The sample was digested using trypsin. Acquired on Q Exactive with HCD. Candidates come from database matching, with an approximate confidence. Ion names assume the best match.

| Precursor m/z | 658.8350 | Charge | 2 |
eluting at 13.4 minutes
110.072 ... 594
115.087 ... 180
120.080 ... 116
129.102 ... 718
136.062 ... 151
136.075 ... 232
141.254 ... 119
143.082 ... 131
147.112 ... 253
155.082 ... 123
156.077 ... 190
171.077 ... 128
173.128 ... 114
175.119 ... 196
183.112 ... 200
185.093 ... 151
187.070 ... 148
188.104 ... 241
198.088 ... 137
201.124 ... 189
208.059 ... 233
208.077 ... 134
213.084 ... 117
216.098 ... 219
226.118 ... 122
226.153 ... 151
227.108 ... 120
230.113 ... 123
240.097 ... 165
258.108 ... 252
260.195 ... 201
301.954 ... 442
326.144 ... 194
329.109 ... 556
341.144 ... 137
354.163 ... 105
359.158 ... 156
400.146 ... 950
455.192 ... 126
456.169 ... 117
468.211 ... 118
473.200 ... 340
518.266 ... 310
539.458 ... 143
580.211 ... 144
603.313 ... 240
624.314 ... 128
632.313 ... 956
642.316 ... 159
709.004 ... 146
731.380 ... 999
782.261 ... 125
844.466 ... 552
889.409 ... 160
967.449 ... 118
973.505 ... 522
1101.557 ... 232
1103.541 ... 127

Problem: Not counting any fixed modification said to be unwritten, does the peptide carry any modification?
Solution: No, nothing to report.

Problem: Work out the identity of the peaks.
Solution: {"y1+": 175.119, "y6+": 518.266, "y7+": 632.313, "y8+": 731.380, "y9+": 844.466, "y10+": 973.505, "y11+": 1101.557, "b2+": 216.098, "b4+": 473.200, "b2-H2O+": 198.088, "b3-H2O+": 326.144, "b4-H2O+": 455.192, "b4-NH3+": 456.169, "a2+": 188.104, "int GTA": 230.113, "int TQE-H2O": 341.144, "int TQE": 359.158}

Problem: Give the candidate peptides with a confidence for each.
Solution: NTQEIVNGGGTAR
Certainty: 99%

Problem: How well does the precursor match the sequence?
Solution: theoretical_mz=658.8313; error=+5.6 ppm.

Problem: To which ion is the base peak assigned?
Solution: m/z: 731.380 | Ion: y8+ | Description: the last 8 residues (VNGGGTAR), charge 1+

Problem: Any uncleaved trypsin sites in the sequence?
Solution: None were missed.